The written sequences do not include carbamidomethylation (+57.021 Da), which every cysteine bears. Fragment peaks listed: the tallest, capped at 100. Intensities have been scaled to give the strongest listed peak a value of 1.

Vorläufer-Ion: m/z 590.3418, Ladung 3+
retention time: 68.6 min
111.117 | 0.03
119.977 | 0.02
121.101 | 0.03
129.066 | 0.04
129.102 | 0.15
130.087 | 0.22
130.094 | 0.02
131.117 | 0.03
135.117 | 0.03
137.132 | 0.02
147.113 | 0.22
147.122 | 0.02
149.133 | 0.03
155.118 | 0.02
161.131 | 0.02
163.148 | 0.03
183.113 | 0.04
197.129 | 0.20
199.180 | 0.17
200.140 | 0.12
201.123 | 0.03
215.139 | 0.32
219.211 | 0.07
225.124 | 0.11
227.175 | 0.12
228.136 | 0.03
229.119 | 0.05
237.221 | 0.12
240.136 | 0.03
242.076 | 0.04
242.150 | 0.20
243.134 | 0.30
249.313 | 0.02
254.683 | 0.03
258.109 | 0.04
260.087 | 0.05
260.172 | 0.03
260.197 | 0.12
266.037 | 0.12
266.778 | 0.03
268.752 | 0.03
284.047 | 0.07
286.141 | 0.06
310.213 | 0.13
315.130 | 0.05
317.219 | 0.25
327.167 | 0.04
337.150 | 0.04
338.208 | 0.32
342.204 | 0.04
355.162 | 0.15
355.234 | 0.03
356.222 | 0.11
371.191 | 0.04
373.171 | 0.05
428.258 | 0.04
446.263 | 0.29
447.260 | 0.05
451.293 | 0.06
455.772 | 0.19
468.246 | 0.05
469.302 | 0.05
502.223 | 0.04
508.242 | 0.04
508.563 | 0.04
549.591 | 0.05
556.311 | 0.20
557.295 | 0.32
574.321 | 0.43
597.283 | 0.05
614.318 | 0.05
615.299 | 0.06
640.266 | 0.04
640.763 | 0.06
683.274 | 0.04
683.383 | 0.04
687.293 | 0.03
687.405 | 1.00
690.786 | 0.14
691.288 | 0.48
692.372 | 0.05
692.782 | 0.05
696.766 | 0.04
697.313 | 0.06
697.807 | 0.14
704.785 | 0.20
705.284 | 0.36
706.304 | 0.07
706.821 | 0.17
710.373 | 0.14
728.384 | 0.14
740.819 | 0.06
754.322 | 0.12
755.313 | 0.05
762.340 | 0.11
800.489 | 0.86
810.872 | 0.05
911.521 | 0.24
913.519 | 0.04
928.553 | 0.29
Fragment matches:
147.113 y(1) +K
260.197 y(2) +L
317.219 y(3) +G
446.263 y(4) +E
574.321 y(5) +Q
687.405 y(6) +I
800.489 y(7) +L
928.553 y(8) +Q
243.134 b(2) +EL
356.222 b(3) +I
469.302 b(4) +L
728.384 b(7) +DGS
129.102 y(1)-H2O
130.087 y(1)-NH3
556.311 y(5)-H2O
557.295 y(5)-NH3
911.521 y(8)-NH3
455.772 y(8)-H2O++
225.124 b(2)-H2O
338.208 b(3)-H2O
451.293 b(4)-H2O
710.373 b(7)-H2O
215.139 a(2)
183.113 int(SL-H2O)
199.180 int(LI-CO)
201.123 int(SL)
227.175 int(LI)
229.119 int(LD)
242.076 int(DGS-H2O)
242.150 int(LQ)
258.109 int(QE)
260.087 int(DGS)
286.141 int(LDG)
315.130 int(QEG)
342.204 int(ILD)
355.234 int(LQL)
371.191 int(IQE)
373.171 int(LDGS)
Suggested sequence: ELILDGSLQLIQEGLK
Certainty: secure
Molecular formula: C79H137N19O26
Monoisotopic mass: 1767.9982 Da
Precursor mass error: +3.0 ppm
Explained intensity: 62%
Bonds covered: 12 of 15
Protein match: N(6)-adenine-specific methyltransferase METTL4 (METTL4, Q8N3J2)
Order taken from the database: E1-L2, D5-S7

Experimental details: The material is from Homo sapiens. enzyme=trypsin. Ion dissociation was performed by HCD.